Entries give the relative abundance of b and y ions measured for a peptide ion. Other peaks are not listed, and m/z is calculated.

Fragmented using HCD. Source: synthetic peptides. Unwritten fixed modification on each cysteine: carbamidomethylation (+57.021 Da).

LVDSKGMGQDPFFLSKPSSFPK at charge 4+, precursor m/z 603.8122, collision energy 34
* 147.113/42 [y(1)]
* 213.160/41 [b(2)]
* 244.166/100 [y(2)]
* 328.187/5 [b(3)]
* 331.679/5 [y(6)^2]
* 439.243/7 [y(8)^2]
* 461.255/9 [y(12)^3]
* 495.785/7 [y(9)^2]
* 516.245/7 [b(10)^2]
* 565.298/9 [y(5)]
* 569.319/19 [y(10)^2]
* 600.335/8 [b(6)]
* 642.853/11 [y(11)^2]
* 662.351/89 [y(6)]
* 666.677/10 [y(18)^3]
* 691.379/40 [y(12)^2]
* 695.687/11 [y(19)^3]
* 734.030/15 [y(20)^3]
* 748.893/11 [y(13)^2]
* 790.446/17 [y(7)]
* 841.433/20 [y(15)^2]
* 877.478/42 [y(8)]
* 935.464/17 [y(17)^2]
* 990.562/22 [y(9)]
* 1137.630/15 [y(10)]
* 1381.751/7 [y(12)]

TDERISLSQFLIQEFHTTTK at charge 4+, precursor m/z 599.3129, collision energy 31
* 147.113/38 [y(1)]
* 217.082/24 [b(2)]
* 248.160/9 [y(2)]
* 294.161/10 [y(5)^2]
* 349.208/13 [y(3)]
* 351.674/22 [b(6)^2]
* 367.695/9 [y(6)^2]
* 450.256/37 [y(4)]
* 451.733/14 [b(8)^2]
* 496.246/36 [y(8)^2]
* 502.226/18 [b(4)]
* 552.788/100 [y(9)^2]
* 587.315/51 [y(5)]
* 589.296/20 [b(10)^2]
* 609.330/46 [y(10)^2]
* 615.310/22 [b(5)]
* 682.864/76 [y(11)^2]
* 683.709/9 [y(17)^3]
* 702.342/99 [b(6)]
* 716.364/10 [b(18)^3]
* 734.383/43 [y(6)]
* 790.409/18 [y(13)^2]
* 815.426/87 [b(7)]
* 863.426/84 [y(7)]
* 902.458/41 [b(8)]
* 904.465/8 [b(15)^2]
* 991.484/98 [y(8)]
* 1030.516/52 [b(9)]
* 1104.568/57 [y(9)]
* 1177.585/16 [b(10)]
* 1217.652/18 [y(10)]

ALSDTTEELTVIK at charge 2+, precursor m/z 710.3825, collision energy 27
* 147.113/14 [y(1)]
* 185.128/65 [b(2)]
* 260.197/15 [y(2)]
* 272.160/13 [b(3)]
* 359.265/8 [y(3)]
* 387.187/7 [b(4)]
* 460.313/16 [y(4)]
* 466.769/1 [y(8)^2]
* 488.235/8 [b(5)]
* 517.292/6 [y(9)^2]
* 573.397/10 [y(5)]
* 589.283/2 [b(6)]
* 618.322/5 [y(11)^2]
* 674.864/5 [y(12)^2]
* 702.440/17 [y(6)]
* 718.325/2 [b(7)]
* 831.482/27 [y(7)]
* 847.368/3 [b(8)]
* 932.530/42 [y(8)]
* 960.452/2 [b(9)]
* 1033.578/28 [y(9)]
* 1061.500/2 [b(10)]
* 1148.604/28 [y(10)]
* 1160.568/1 [b(11)]
* 1235.637/100 [y(11)]
* 1348.721/1 [y(12)]